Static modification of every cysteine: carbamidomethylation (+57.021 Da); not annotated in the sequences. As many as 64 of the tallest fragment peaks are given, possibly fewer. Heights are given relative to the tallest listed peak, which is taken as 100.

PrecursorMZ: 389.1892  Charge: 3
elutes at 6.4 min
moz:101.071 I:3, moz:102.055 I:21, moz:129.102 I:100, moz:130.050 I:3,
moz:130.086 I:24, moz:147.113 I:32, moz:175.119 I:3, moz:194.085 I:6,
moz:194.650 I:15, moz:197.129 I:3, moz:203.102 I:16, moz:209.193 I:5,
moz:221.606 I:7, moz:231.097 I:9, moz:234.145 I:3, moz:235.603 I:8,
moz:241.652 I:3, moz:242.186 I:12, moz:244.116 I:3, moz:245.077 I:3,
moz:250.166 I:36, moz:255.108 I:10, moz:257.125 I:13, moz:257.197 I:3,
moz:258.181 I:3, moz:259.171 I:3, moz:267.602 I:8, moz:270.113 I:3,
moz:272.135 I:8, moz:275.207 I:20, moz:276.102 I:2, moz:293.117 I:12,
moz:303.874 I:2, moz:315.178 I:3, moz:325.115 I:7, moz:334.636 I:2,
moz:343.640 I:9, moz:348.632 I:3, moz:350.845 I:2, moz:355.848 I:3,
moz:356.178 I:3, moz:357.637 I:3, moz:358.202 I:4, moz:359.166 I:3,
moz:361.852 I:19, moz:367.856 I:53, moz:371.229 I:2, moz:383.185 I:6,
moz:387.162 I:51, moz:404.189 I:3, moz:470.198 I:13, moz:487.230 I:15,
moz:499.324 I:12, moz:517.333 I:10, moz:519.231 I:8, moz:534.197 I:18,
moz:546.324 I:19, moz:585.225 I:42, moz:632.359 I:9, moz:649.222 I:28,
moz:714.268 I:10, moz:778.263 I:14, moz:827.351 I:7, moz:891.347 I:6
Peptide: DRDM[+15.9949]DELKK
Reliability: firm, 99%
Formula: C46H80N14O19S
Calculated mass: 1164.5445 Da
Precursor error: +1.1 ppm
Share of listed intensity explained: 76%
Cleavages seen: 8 of 8
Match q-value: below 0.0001
Precursor neutral mass: 1164.546 Da
Marked peaks:
moz:101.071 I:3 ion:?, moz:102.055 I:21 ion:immonium E, moz:129.102 I:100 ion:y(1)-H2O, moz:130.050 I:3 ion:?,
moz:130.086 I:24 ion:y(1)-NH3, moz:147.113 I:32 ion:y(1), moz:175.119 I:3 ion:?, moz:194.085 I:6 ion:b(3) 2+,
moz:194.650 I:15 ion:y(3) 2+, moz:197.129 I:3 ion:?, moz:203.102 I:16 ion:?, moz:209.193 I:5 ion:?,
moz:221.606 I:7 ion:?, moz:231.097 I:9 ion:?, moz:234.145 I:3 ion:?, moz:235.603 I:8 ion:?,
moz:241.652 I:3 ion:?, moz:242.186 I:12 ion:int. LK, moz:244.116 I:3 ion:?, moz:245.077 I:3 ion:int. DE,
moz:250.166 I:36 ion:y(4)-H2O 2+, moz:255.108 I:10 ion:b(2)-NH3, moz:257.125 I:13 ion:?, moz:257.197 I:3 ion:y(2)-H2O,
moz:258.181 I:3 ion:y(2)-NH3, moz:259.171 I:3 ion:y(4) 2+, moz:267.602 I:8 ion:b(4) 2+, moz:270.113 I:3 ion:?,
moz:272.135 I:8 ion:b(2), moz:275.207 I:20 ion:y(2), moz:276.102 I:2 ion:?, moz:293.117 I:12 ion:?,
moz:303.874 I:2 ion:?, moz:315.178 I:3 ion:?, moz:325.115 I:7 ion:b(5) 2+, moz:334.636 I:2 ion:?,
moz:343.640 I:9 ion:?, moz:348.632 I:3 ion:?, moz:350.845 I:2 ion:y(8) 3+, moz:355.848 I:3 ion:?,
moz:356.178 I:3 ion:?, moz:357.637 I:3 ion:?, moz:358.202 I:4 ion:?, moz:359.166 I:3 ion:a(3),
moz:361.852 I:19 ion:?, moz:367.856 I:53 ion:prec-CH4SO 3+, moz:371.229 I:2 ion:int. ELK, moz:383.185 I:6 ion:prec-H2O 3+,
moz:387.162 I:51 ion:b(3), moz:404.189 I:3 ion:?, moz:470.198 I:13 ion:b(4)-CH4SO, moz:487.230 I:15 ion:?,
moz:499.324 I:12 ion:y(4)-H2O, moz:517.333 I:10 ion:y(4), moz:519.231 I:8 ion:?, moz:534.197 I:18 ion:b(4),
moz:546.324 I:19 ion:?, moz:585.225 I:42 ion:b(5)-CH4SO, moz:632.359 I:9 ion:y(5), moz:649.222 I:28 ion:b(5),
moz:714.268 I:10 ion:b(6)-CH4SO, moz:778.263 I:14 ion:b(6), moz:827.351 I:7 ion:b(7)-CH4SO, moz:891.347 I:6 ion:b(7)

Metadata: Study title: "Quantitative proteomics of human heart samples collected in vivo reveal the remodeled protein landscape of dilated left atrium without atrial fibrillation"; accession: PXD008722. This one is from Homo sapiens. The sample: material: right atrium biopsy; clinical group: mitral valve regurgitation; fraction: 5. The protease used was trypsin. Note that the data were acquired on Q Exactive with HCD fragmentation.